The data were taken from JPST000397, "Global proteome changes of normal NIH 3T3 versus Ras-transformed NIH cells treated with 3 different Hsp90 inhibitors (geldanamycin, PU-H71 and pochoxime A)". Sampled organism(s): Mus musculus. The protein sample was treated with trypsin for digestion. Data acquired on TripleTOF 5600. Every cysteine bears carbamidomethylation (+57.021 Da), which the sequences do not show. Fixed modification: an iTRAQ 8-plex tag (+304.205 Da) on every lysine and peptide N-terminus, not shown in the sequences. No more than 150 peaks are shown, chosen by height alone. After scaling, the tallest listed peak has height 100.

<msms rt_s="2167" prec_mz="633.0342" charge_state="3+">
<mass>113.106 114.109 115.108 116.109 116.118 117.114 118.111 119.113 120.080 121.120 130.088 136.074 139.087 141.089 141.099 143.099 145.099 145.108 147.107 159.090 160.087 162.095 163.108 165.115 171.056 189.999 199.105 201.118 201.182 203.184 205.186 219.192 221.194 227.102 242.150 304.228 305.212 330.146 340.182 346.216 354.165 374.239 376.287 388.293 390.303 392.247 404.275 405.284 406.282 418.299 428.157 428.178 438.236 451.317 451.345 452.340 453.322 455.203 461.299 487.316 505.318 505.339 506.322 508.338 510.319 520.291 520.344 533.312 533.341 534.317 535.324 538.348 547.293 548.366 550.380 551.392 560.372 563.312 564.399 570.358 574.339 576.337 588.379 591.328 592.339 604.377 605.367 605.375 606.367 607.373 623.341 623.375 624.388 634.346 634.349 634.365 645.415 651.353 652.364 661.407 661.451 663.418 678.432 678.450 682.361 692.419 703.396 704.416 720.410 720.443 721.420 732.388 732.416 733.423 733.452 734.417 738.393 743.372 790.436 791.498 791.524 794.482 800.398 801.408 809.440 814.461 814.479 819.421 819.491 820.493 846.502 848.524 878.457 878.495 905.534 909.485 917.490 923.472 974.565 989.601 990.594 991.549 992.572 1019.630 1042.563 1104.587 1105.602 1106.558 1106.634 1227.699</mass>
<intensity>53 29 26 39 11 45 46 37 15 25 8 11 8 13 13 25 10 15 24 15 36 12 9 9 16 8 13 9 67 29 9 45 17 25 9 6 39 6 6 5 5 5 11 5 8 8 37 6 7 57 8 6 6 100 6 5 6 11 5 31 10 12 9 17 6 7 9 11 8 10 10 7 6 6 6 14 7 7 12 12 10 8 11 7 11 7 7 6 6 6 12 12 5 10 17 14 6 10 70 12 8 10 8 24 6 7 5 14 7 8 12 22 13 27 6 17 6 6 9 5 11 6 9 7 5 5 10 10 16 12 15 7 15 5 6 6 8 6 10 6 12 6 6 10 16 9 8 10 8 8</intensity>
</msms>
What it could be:
1. ISM[+15.9949]PEIDLNLK (prob. 0.99)
Theoretical neutral mass: 1896.0852 Da
Mass error: -2.3 ppm
Matched intensity: 37%
Source protein: AHNAK nucleoprotein (Ahnak, E9Q616)
Protein's organism: Mus musculus
Observed mass: 1896.081 Da
Fragment matches:
113.106  reporter ion
114.109  reporter ion
115.108  reporter ion
116.109  reporter ion
116.118  reporter ion
117.114  reporter ion
118.111  reporter ion
119.113  reporter ion
121.120  reporter ion
305.212  tag ion
390.303  a1
418.299  b1
451.317  y1
487.316  b2-H2O
505.318  b2
510.319  y6 2+
564.399  y2
623.375  y8 2+
652.364  b3
661.407  y3-NH3
678.450  y3
791.524  y4
814.461  b5-CH4SO
878.457  b5
991.549  b6
1019.630  y6
1042.563  b7-CH4SO
1106.558  b7
1227.699  y8-H2O